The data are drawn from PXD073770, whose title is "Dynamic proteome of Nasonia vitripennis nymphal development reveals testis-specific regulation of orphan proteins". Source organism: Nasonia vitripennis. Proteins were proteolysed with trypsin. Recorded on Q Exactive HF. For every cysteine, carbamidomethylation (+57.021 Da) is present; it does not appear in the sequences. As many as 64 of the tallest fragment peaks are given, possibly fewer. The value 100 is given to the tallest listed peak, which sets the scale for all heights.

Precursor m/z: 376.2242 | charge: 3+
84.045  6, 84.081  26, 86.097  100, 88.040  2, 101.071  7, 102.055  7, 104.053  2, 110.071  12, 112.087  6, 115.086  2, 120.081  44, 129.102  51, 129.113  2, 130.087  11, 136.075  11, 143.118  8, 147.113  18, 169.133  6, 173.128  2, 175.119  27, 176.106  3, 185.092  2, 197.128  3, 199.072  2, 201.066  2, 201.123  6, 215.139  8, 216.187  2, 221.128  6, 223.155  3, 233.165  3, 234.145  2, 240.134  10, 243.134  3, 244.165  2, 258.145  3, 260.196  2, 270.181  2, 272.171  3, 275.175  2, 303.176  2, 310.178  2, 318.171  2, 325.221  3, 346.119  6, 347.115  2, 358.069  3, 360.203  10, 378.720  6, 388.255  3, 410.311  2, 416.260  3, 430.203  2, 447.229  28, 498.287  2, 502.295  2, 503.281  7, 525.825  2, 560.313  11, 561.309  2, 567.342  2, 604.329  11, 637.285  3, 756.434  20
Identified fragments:
E-H2O immonium 84.045
K-NH3 immonium 84.081
L/I immonium 86.097
Q immonium 101.071
E immonium 102.055
R-NH3 immonium 112.087
R immonium 129.113
internal-PV-CO 169.133
internal-LS-CO 173.128
y1 175.119
internal-PV 197.128
internal-LS 201.123
a2 215.139
internal-EK-H2O 240.134
b2 243.134
internal-EK 258.145
b5-H2O(2+) 275.175
y2 303.176
internal-KPV 325.221
y7(2+) 378.720
y4-NH3 430.203
y4 447.229
y9-H2O(2+) 498.287
y5 560.313
y7 756.434
Peptide call: IEKPVLSGQR (0.99)
Chemical formula: C49H87N15O15
Calculated mass: 1125.6506 Da
Matched intensity: 54%
Cleavages seen: 6 of 9
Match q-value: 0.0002
Order not fixed by the main ion series: I1-E2, P4-V5, S7-G8